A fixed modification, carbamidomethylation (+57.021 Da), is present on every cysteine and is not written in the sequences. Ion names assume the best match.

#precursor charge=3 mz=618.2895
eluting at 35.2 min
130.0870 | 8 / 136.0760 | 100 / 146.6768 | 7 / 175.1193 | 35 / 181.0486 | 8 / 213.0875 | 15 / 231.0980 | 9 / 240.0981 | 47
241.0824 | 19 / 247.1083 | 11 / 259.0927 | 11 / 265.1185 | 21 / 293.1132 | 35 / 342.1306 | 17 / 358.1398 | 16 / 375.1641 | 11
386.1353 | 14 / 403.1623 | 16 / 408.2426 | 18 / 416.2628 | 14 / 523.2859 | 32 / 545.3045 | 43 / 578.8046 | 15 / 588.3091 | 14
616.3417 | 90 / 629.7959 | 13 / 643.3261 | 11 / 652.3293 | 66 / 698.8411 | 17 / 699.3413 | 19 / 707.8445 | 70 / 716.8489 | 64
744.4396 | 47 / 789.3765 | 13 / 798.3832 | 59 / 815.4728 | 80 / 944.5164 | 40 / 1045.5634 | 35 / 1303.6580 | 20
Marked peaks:
y1 +R 175.1193
y3 +LQ 416.2628
y4 +E 545.3045
y5 +A 616.3417
y6 +K 744.4396
y7 +A 815.4728
y7^2 408.2426
y8 +E 944.5164
y9 +T 1045.5634
y9^2 523.2859
y11 +EE 1303.6580
y11^2 652.3293
y12^2 +E 716.8489
y13^2 +Y 798.3832
y10-H2O^2 578.8046
y11-H2O^2 643.3261
y12-H2O^2 707.8445
y13-H2O^2 789.3765
b2-H2O 240.0981
b2-NH3 241.0824
b3-H2O 403.1623
internal ET-H2O 213.0875
internal ET 231.0980
internal EE 259.0927
internal YE-CO 265.1185
internal YE 293.1132
imm Y 136.0760
Peptide candidates:
  EQYEEETEAKAELQR: 99%
Error: -1.1 ppm
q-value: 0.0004
Protein: Myosin-7 (Myh7, Q91Z83)
Residues: 1345-1359
Organism: Mus musculus
Observed mass: 1851.847 Da
Residues the ladder does not order: E1-Q2, L13-Q14

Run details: The biological material was derived from Mus musculus. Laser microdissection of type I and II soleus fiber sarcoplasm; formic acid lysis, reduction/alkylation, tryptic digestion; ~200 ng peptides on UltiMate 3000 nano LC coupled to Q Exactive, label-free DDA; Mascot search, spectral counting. Sample details: material: soleus muscle fiber sarcoplasm, laser-microdissected; extract: tryptic digest. Digest: trypsin. The spectra were recorded on Q Exactive.